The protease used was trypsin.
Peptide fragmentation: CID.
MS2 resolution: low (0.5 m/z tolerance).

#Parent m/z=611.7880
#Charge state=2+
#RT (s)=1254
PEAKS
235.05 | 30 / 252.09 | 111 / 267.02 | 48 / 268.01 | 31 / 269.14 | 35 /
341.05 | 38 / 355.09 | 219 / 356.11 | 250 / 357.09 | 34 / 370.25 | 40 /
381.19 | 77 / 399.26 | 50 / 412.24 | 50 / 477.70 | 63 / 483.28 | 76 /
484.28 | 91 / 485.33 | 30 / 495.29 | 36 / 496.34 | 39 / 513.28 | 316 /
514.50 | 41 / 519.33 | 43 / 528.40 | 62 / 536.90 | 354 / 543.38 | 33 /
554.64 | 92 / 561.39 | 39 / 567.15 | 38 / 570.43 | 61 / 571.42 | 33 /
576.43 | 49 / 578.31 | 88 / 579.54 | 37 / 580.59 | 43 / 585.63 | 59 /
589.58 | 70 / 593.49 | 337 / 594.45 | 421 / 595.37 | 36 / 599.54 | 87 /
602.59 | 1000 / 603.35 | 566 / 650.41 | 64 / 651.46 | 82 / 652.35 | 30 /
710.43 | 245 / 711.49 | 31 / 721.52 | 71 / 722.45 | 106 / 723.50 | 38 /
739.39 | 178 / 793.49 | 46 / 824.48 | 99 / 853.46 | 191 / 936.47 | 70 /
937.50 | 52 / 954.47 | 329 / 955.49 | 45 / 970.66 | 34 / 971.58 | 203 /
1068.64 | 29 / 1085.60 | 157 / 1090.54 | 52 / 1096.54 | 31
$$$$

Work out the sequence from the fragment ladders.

The precursor ion (m/z 611.7880, charge 2+) has a neutral mass of 1221.561 Da.

With water plus a proton (19.018) as the starting point, the y ladder from the C-terminus reads:
y2 269.14: +250.12 = a gap that fits H + L/I, or S + Y (order open)
y3 370.25: +101.11 = T
y4 484.28: +114.03 = N
y6 710.43: +226.15 = a gap that fits E + P, or L/I + L/I (order open)
y7 824.48: +114.05 = N
y8 971.58: +147.10 = F
y9 1085.60: +114.02 = N
From the final y ion to the full peptide (MH+): 136.97 = H

b series, read from the N-terminus, beginning at a proton (1.007):
b2 252.09: +251.08 = a gap that fits H + N (order open)
b3 399.26: +147.17 = F
b4 513.28: +114.02 = N
b6 739.39: +226.11 = a gap that fits E + P, or L/I + L/I (order open)
b7 853.46: +114.07 = N
b8 954.47: +101.01 = T
b ion 1090.54: +136.07 = a gap of unknown composition
From the last b ion to the whole peptide (MH+, less water): 114.02 = N

Sequence with mass gaps: HNFN<gap 226.11>NT<gap 136.07>N.

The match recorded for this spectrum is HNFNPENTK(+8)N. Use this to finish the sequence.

PE accounts for the 226.11 gap (calc. 226.095).
K(+8) accounts for the 136.07 gap (calc. 136.109).
Its calculated mass is 1221.562 Da, and the precursor gives 1221.561.

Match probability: 0.99
Labelled peaks:
269.14: y2
370.25: y3
484.28: y4
710.43: y6
356.11: y6^2
824.48: y7
971.58: y8
1085.60: y9
543.38: y9^2
252.09: b2
399.26: b3
513.28: b4
739.39: b6
853.46: b7
954.47: b8
1090.54: b9
1068.64: y9-NH3
235.05: b2-NH3
381.19: b3-H2O
495.29: b4-H2O
496.34: b4-NH3
722.45: b6-NH3
936.47: b8-H2O
602.59: precursor-H2O^2
711.49: y6 iso1
723.50: b6-NH3 iso1
955.49: b8 iso1